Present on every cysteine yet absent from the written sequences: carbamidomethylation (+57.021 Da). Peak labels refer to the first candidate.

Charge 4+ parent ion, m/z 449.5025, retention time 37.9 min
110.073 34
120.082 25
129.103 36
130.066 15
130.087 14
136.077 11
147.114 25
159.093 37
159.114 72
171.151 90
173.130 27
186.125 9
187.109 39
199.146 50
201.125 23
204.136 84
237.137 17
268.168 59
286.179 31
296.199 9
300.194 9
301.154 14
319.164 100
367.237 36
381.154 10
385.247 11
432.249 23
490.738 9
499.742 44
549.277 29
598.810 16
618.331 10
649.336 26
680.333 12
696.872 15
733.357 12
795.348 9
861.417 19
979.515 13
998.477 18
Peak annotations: 147.114 is y1 +K; 204.136 is y2 +G; 319.164 is y3 +N(deam); 432.249 is y4 +L; 618.331 is y5 +W; 733.357 is y6 +D; 861.417 is y7 +Q; 998.477 is y8 +H; 499.742 is y8(2+); 549.277 is y9(2+) +V; 598.810 is y10(2+) +V; 649.336 is y11(2+) +T; 199.146 is b2 +VV; 286.179 is b3 +S; 385.247 is b4 +V; 129.103 is y1-H2O; 130.087 is y1-NH3; 186.125 is y2-H2O; 187.109 is y2-NH3; 301.154 is y5-NH3(2+); 490.738 is y8-H2O(2+); 696.872 is y12-H2O(2+); 268.168 is b3-H2O; 367.237 is b4-H2O; 171.151 is a2; 173.130 is internal TV-CO; 201.125 is internal TV; 237.137 is internal VH; 300.194 is internal SVL; 381.154 is internal HQD; 110.073 is immonium H; 159.093 is immonium W
Best match: VVSVLTVVHQDWLN(deam)GK
ID confidence: high
Competing matches: nothing close
Elemental formula: C82H131N21O24
Calculated monoisotopic mass: 1793.9676 Da
Error: +7.4 ppm
Matched intensity: 86%
Source protein: Immunoglobulin heavy constant gamma 2 (IGHG2, P01859)
Residues: 181-196
Taxon: Homo sapiens
Stretches of unproven order: none

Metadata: Origin (species): Homo sapiens. Conditions of this sample: material: blood plasma; clinical group: obesity; extract: undepleted plasma digest. Proteins were subjected to digestion with trypsin. Fragmentation | HCD.